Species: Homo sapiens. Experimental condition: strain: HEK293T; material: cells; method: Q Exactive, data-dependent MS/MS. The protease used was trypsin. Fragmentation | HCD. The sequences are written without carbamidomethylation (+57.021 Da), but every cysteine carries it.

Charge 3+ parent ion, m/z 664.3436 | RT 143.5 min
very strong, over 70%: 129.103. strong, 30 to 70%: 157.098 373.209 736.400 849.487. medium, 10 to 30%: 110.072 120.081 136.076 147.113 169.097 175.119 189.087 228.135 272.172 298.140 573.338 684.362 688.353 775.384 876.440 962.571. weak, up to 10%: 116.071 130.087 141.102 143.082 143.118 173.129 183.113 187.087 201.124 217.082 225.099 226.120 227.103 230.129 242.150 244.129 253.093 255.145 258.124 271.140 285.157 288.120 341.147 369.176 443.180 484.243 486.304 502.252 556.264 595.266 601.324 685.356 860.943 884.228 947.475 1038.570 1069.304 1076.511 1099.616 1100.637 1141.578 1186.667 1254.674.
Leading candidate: (carb)-LNGPQDHSHLLYSTIPR (99%)
Mods: carbamylation on the N-terminus
Elemental formula: C87H135N27O27
Source protein: Catenin delta-1 (CTNND1, O60716)
Residues: 85-101
Species: Homo sapiens
Marked peaks:
a1: 129.103
y6: 736.400
y7: 849.487
b1: 157.098
y5: 573.338
imm(Y): 136.076
imm(H): 110.072
y2: 272.172
y1: 175.119
y8: 962.571
internal ST: 189.087
y2-NH3: 255.145
internal DH: 253.093
y4: 486.304
b2: 271.140
y10: 1186.667
y15(2+): 860.943
internal PQ: 226.120
internal HS: 225.099
internal PQD: 341.147
Likely co-fragmented peptide: GVSEAAVLKPSEELPAEATSSVEPEK/4 at m/z 664.34, with y1 147.113, b3 244.129, y3 373.209, y4 502.252, y5 601.324, y6 688.353, y7 775.384, y9 947.475, y10 1076.511